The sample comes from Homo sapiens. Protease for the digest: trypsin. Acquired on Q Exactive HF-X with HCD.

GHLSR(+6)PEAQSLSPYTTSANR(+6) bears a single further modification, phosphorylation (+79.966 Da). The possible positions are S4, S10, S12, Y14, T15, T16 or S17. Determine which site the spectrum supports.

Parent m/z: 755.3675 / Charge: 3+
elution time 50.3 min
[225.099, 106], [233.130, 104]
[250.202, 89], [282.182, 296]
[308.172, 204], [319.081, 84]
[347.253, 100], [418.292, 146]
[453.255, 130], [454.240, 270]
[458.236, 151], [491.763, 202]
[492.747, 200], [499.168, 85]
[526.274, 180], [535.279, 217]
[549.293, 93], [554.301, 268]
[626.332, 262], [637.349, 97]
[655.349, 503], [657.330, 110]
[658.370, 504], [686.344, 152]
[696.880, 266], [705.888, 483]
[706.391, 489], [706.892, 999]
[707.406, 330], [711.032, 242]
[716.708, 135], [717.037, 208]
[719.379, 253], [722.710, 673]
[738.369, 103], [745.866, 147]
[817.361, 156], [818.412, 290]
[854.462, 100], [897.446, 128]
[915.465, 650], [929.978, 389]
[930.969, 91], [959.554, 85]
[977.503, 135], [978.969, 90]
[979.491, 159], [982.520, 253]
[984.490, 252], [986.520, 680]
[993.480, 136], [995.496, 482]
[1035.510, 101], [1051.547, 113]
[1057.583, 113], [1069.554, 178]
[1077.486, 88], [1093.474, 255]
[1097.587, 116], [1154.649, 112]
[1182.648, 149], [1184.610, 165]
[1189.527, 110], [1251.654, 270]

S12 accounts for b(10)²⁺ at 535.279 and b(10) at 1069.554, which S10 cannot do. What is seen for y(8)²⁺ at 458.236, y(7) at 818.412 and y(8) at 915.465 fits S12 and does not fit Y14. The observation of y(6) at 655.349, y(7) at 818.412 and y(8) at 915.465 is consistent with S12 and inconsistent with T15. Site assignment: S12 (GHLSR(+6)PEAQSLS(ph)PYTTSANR(+6)).

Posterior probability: 99%
Peaks accounted for:
b(3): 308.172
y(4): 453.255
y(8)²⁺: 458.236
b(9)²⁺: 491.763
y(9)-H3PO4²⁺: 492.747
b(10)-H2O²⁺: 526.274
b(10)²⁺: 535.279
y(10)-H3PO4²⁺: 549.293
y(5): 554.301
b(12)-H3PO4²⁺: 626.332
b(6)-NH3: 637.349
y(6): 655.349
parent-H3PO4³⁺: 722.710
y(7): 818.412
b(8): 854.462
y(8): 915.465
y(17)-H3PO4²⁺: 929.978
y(17)²⁺: 978.969
b(9): 982.520
y(9)-H3PO4: 984.490
y(18)-H3PO4²⁺: 986.520
y(18)²⁺: 1035.510
b(10)-H2O: 1051.547
b(10): 1069.554
y(11)-H3PO4: 1184.610
b(12)-H3PO4: 1251.654